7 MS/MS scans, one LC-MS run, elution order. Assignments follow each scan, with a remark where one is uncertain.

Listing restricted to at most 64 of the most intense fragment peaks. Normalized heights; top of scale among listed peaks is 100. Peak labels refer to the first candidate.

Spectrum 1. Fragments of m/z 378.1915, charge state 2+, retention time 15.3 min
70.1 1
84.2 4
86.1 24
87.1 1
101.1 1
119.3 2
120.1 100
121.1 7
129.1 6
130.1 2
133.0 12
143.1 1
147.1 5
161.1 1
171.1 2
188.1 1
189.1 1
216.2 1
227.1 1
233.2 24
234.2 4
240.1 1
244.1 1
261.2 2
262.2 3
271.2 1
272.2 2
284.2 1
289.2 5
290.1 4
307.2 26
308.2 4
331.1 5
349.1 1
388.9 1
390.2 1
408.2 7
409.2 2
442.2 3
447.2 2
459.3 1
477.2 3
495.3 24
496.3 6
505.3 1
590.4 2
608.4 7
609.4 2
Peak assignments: {"147.1": "y1 +K", "129.1": "y1-H2O", "233.2": "a2", "495.3": "y5 or b4"}
Hits: {"LM(+15.99)AYGGK": "30%", "M(+15.99)LGSGFK": "10%"}
Different peptides fit this precursor.

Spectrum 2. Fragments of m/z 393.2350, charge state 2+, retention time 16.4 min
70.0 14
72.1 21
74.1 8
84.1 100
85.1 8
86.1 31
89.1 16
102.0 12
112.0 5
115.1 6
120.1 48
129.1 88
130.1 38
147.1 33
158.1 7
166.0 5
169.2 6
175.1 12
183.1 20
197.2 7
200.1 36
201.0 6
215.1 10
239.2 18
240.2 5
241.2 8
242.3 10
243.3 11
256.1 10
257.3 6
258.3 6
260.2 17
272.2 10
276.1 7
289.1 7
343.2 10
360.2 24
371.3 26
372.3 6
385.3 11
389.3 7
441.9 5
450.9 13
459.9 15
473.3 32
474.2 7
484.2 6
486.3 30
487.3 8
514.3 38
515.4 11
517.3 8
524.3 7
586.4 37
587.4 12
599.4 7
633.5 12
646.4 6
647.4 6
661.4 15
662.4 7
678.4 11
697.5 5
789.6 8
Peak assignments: {"175.1": "y1 +R", "289.1": "y3 +GG", "360.2": "y4 +A", "473.3": "y5 +L", "586.4": "y6 +I", "200.1": "b2 +AQ", "158.1": "y1-NH3", "215.1": "y2-NH3", "272.2": "y3-NH3", "343.2": "y4-NH3", "697.5": "y7-NH3", "183.1": "b2-NH3", "86.1": "immonium L/I", "474.2": "y5 13C", "587.4": "y6 13C"}
Hits: {"AQILAGGR": "95%"}
Precursor error: -0.1 ppm; Residues the ladder does not order: A1-Q2

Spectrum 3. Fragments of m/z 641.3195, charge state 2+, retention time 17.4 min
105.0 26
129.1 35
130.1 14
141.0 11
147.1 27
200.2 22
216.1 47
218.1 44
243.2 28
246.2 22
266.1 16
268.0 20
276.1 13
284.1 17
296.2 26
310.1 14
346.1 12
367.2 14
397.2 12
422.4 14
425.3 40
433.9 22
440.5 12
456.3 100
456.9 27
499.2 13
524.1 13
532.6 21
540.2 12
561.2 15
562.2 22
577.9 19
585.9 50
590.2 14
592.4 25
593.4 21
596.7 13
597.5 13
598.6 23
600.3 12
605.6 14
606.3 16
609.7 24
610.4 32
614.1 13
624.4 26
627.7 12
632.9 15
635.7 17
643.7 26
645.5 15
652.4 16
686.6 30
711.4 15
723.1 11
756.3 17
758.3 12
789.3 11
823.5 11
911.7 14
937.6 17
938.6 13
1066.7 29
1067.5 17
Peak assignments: {"147.1": "y1 +K", "422.4": "y3 +FK", "592.4": "y5 +AV", "937.6": "y8 +DTE", "1066.7": "y9 +E", "216.1": "b2 +SQ", "561.2": "b5 +EDT", "129.1": "y1-H2O", "938.6": "y8 13C", "1067.5": "y9 13C"}
Hits: {"SQEDTEAVFKK": "70%"}

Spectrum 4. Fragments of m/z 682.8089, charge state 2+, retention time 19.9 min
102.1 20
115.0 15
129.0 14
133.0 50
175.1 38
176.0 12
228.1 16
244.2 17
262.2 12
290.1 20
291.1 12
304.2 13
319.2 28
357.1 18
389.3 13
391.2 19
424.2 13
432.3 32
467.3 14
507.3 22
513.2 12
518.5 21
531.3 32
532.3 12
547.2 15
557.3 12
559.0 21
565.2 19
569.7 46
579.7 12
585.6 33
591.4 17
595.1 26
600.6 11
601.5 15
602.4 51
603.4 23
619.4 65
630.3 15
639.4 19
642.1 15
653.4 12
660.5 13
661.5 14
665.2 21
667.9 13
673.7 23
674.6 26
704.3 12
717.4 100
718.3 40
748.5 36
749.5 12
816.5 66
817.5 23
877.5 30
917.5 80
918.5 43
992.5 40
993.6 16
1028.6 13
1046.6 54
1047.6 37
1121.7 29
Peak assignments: {"175.1": "y1 +R", "304.2": "y2 +E", "432.3": "y3 +Q", "602.4": "y5 +AV", "717.4": "y6 +D", "816.5": "y7 +V", "917.5": "y8 +T", "1046.6": "y9 +E", "319.2": "b3 +TGC(+57.02)", "630.3": "b6-H2O", "531.3": "y4 or b5-H2O", "603.4": "y5 13C", "718.3": "y6 13C", "817.5": "y7 13C", "918.5": "y8 13C", "1047.6": "y9 13C"}
Hits: {"TGC(+57.02)ETVDAVQER": "99%"}
Precursor error: -0.4 ppm; Residues the ladder does not order: T1-C3, A8-V9

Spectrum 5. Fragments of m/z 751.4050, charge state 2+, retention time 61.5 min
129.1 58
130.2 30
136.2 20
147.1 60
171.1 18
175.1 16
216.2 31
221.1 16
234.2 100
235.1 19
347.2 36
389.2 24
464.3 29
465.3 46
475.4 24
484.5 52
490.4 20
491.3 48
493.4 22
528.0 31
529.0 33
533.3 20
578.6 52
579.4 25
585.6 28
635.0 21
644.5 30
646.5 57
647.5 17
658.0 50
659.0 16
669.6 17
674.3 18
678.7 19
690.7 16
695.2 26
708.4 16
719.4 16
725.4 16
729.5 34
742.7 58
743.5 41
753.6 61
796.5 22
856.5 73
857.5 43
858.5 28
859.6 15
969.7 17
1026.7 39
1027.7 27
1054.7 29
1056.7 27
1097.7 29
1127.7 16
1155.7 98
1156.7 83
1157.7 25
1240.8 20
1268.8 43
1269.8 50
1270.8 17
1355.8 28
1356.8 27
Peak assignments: {"147.1": "y1 +K", "585.6": "y6", "743.5": "y8 +AS", "856.5": "y9 +L", "969.7": "y10 +L", "1155.7": "y12 +AD", "578.6": "y12++", "347.2": "b3 +QM(+15.99)A", "533.3": "b5 +AD", "646.5": "b6 +L", "1355.8": "b14", "129.1": "y1-H2O", "725.4": "y8-H2O", "678.7": "b14++ or y14-H2O++", "742.7": "precursor-H2O++", "647.5": "b6 13C", "857.5": "y9 13C", "1356.8": "b14 13C"}
Hits: {"QM(+15.99)AADLLASAPAAKK": "25%"}

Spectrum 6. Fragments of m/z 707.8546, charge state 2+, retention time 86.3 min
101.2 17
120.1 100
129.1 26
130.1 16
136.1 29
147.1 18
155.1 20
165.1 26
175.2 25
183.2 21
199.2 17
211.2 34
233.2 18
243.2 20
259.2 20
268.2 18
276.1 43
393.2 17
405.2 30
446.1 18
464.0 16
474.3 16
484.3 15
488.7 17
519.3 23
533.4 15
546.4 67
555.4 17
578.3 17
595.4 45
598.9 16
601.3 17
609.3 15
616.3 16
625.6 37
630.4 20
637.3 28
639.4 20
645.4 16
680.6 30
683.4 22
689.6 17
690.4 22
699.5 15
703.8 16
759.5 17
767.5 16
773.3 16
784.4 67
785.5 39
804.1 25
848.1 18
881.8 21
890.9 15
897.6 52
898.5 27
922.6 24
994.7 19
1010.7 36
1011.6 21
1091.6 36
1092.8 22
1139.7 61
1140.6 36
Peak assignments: {"175.2": "y1 +R", "393.2": "y3 +FA", "637.3": "y5 +ED", "784.4": "y6 +F", "897.6": "y7 +I", "1010.7": "y8 +L", "1139.7": "y9 +E", "276.1": "b2 +FQ", "405.2": "b3 +E", "767.5": "y6-NH3", "259.2": "b2-NH3", "785.5": "y6 13C", "898.5": "y7 13C", "1011.6": "y8 13C", "1140.6": "y9 13C"}
Hits: {"FQELIFEDFAR": "95%"}
Precursor error: +1.3 ppm; Residues the ladder does not order: F1-Q2, E7-D8, F9-A10

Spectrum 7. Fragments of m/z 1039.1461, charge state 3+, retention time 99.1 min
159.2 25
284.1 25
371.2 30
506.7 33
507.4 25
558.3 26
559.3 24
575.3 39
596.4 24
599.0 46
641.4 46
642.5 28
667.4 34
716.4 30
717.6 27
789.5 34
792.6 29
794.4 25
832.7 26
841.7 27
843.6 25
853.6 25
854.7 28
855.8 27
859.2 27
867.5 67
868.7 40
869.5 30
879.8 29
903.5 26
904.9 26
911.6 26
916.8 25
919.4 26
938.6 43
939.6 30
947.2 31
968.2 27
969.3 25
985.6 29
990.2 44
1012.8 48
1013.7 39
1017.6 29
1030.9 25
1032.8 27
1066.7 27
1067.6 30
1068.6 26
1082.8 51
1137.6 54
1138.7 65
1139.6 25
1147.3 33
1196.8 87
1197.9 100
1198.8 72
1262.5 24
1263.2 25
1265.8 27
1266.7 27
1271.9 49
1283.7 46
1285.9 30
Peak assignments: {"558.3": "y6", "716.4": "y8 +AS", "1012.8": "y11 +PAQ", "1196.8": "y13 +PS", "599.0": "y13++", "1283.7": "y14 +S", "841.7": "y17++ +PDW", "794.4": "b7", "916.8": "b15++", "832.7": "y17-H2O++", "159.2": "immonium W", "1013.7": "y11 13C"}
Hits: {"TQC(+57.02)AADFPWELDPDWSPSPAQASGAAALR": "90%"}
Precursor error: +0.7 ppm; Residues the ladder does not order: T1-F7, P8-D12, P13-W15, P17-S18, P19-Q21, A22-S23, G24-R29

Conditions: The proteins underwent trypsin digestion. Data acquired on Orbitrap Eclipse. Fragments were measured at unit resolution, so match them within 0.5 m/z.